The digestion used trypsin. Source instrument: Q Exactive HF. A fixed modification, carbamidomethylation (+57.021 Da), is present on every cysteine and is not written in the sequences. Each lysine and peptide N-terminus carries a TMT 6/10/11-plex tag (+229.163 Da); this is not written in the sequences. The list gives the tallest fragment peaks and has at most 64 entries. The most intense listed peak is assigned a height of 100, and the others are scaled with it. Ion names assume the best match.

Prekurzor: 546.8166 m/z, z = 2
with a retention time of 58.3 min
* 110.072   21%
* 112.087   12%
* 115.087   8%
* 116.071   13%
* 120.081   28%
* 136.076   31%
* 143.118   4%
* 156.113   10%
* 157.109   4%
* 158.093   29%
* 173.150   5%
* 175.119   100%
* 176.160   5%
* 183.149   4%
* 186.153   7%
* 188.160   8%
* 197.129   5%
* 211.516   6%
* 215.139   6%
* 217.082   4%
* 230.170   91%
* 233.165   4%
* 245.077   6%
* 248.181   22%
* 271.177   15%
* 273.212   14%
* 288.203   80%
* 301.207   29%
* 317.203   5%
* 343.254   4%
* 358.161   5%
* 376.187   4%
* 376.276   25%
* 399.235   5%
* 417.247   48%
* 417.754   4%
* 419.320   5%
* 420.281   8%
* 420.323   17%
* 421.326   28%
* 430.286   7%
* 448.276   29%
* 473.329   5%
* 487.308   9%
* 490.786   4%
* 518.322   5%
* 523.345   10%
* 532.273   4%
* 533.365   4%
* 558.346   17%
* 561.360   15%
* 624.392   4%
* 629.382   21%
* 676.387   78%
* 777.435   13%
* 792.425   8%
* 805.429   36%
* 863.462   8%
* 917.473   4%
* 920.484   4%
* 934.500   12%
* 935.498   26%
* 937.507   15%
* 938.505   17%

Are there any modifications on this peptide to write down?
No reportable modification.

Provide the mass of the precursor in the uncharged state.
First m/z − 1.00728, then × 2: 1091.619 Da.

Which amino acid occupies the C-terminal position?
Arginine, symbol R.

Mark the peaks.
112.087 [immonium R-NH3], 120.081 [immonium F], 157.109 [y1-H2O], 158.093 [y1-NH3], 175.119 [y1], 217.082 [int. DE-CO], 230.170 [tag ion], 245.077 [int. DE], 271.177 [y2-NH3], 273.212 [a1], 288.203 [y2], 301.207 [b1], 358.161 [int. LDE], 376.187 [int. FLD], 399.235 [y3-H2O], 417.247 [y3], 420.281 [a2], 448.276 [b2], 532.273 [y4], 533.365 [a3], 561.360 [b3], 676.387 [b4], 777.435 [a5], 792.425 [y6], 805.429 [b5]

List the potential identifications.
#1 AFLDELR - 0.99

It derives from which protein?
Glutathione synthetase (gshB, O32463), residues 157 to 163.